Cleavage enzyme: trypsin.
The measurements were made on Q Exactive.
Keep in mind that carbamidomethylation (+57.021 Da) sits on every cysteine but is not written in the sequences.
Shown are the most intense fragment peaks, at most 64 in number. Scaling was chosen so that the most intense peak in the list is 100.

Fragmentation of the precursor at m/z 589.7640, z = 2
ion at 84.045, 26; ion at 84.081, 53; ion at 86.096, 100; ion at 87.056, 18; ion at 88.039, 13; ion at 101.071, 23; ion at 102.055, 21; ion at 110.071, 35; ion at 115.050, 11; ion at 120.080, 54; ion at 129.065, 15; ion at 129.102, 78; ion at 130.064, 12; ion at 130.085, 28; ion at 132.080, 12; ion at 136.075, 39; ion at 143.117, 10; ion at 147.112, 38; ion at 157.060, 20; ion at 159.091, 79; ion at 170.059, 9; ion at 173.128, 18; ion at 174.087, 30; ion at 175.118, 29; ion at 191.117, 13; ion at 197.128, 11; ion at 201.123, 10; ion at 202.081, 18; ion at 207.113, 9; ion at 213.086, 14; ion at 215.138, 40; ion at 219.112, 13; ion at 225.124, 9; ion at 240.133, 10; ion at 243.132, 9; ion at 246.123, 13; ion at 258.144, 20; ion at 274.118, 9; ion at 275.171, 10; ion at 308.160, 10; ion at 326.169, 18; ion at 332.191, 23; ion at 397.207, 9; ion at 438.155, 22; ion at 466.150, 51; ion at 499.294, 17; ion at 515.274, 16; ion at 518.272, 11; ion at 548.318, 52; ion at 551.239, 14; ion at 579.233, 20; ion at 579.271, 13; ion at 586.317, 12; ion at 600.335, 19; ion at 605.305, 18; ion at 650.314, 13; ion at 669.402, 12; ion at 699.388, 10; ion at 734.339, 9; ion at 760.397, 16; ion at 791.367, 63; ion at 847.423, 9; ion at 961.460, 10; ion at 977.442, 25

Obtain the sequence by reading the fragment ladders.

In neutral form, the 2+ precursor at m/z 589.7640 has a mass of 1177.513 Da.

y series, C-terminal end first, starting from the mass of water plus a proton (19.018):
y1 147.112: +128.094 = K
y2 275.171: +128.059 = Q
y3 332.191: +57.020 = G
y4 518.272: +186.081 = W
y5 605.305: +87.033 = S
y6 734.339: +129.034 = E
y7 791.367: +57.028 = G
y8 977.442: +186.075 = W
What remains between the final y ion and the whole peptide (MH+)? 201.08 = a mass that would fit N + S

The steps fix {201.08}WGESWGQK, where a mass stands for residues that they leave open.

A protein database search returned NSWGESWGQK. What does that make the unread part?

The gap of 201.08 is NS, calculated 201.075.
Peptide mass: 1177.515 Da (calculated).

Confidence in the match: 99%
Annotation: 147.112 (y1), 275.171 (y2), 332.191 (y3), 518.272 (y4), 605.305 (y5), 734.339 (y6), 791.367 (y7), 977.442 (y8), 202.081 (b2), 129.102 (y1-18), 130.085 (y1-17), 258.144 (y2-17), 87.056 (a1), 174.087 (a2), 84.045 (imm. E-18), 84.081 (imm. K-17), 101.071 (imm. Q), 102.055 (imm. E), 159.091 (imm. W)